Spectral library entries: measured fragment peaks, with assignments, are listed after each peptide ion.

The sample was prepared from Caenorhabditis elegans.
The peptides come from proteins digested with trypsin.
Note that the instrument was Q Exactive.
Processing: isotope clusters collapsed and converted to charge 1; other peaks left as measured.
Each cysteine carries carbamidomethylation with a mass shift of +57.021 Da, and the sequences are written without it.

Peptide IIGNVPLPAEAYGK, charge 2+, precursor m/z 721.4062
140.510;2
152.057;17
158.986;1
159.075;1
172.072;6 [internal GN]
174.161;2
179.269;1
183.148;2 [internal PL-CO]
199.181;38 [a2]
201.124;2
204.134;2 [y2]
211.144;3 [internal PL]
227.175;12 [b2]
243.145;2
244.165;2
261.592;1
271.139;11 [internal GNV]
281.223;2
284.196;4 [b3]
285.155;13 [internal IGN]
294.157;2
298.140;4 [internal PAE]
301.000;1
323.857;1
339.202;4
348.201;2
353.217;3
356.229;10
367.198;8 [y3]
369.176;3 [internal PAEA]
384.222;14 [internal IGNV]
398.240;13 [b4]
438.236;3 [y4]
441.644;2
452.283;4
469.308;3
480.280;2 [b5-NH3]
497.308;10 [b5]
579.314;5 [internal PLPAEA]
664.286;2
735.368;50 [y7]
742.384;2
797.336;1
945.505;100 [y9]
1044.566;4 [y10]
1052.866;2
1215.633;21 [y12]
1421.114;2
1441.740;13
1616.764;4
Probability: 0.99

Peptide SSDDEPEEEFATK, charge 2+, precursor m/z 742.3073
140.045;5
147.077;6 [a2]
149.044;5
152.056;14
157.061;5 [b2-H2O]
167.055;20
175.071;13 [b2]
196.225;2
203.067;3
225.043;4
226.042;2
239.096;6
240.096;6
245.077;7
248.159;3 [y2]
272.086;4 [b3-H2O]
294.066;2
296.185;2
299.060;100
318.091;2 [internal SDD]
319.198;3 [y3]
345.977;4
356.072;4
359.027;41
360.103;3 [internal DDE]
387.116;3 [b4-H2O]
405.124;10 [b4]
415.033;6
416.036;13
466.268;3 [y4]
475.727;11 [y8++]
516.157;3 [b5-H2O]
534.166;5 [b5]
560.277;17
584.507;3
587.626;3
635.392;3
659.347;4
724.348;5 [y6]
905.941;3
933.440;3
950.446;83 [y8]
992.793;4
1310.528;3
1409.862;3
Probability: 0.99

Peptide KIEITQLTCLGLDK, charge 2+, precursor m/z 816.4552
142.061;9
152.057;97
167.055;10
174.160;11
175.119;29
179.933;6
197.165;11
215.139;6
221.085;11
225.157;6 [b2-NH3]
239.095;13
240.098;49
242.150;40
243.134;14
248.648;7
258.108;30
262.141;11 [y2]
285.009;16
299.061;53
325.184;19
329.146;10
353.183;33
354.165;7
355.069;100
370.209;8
418.206;17
456.320;8 [a4]
481.244;10
484.312;6 [b4]
489.241;33
610.288;28
652.303;57
806.411;14 [y7]
807.945;8 [p-NH3++]
826.511;7 [b7]
838.387;37
919.498;13 [y8]
951.127;6
952.424;70
971.918;7
981.435;8
993.087;10
1023.462;74
1047.549;9 [y9]
1134.483;8
1148.601;74 [y10]
1152.513;67
1219.915;10
1261.675;9 [y11]
1390.710;57 [y12]
Probability: 0.99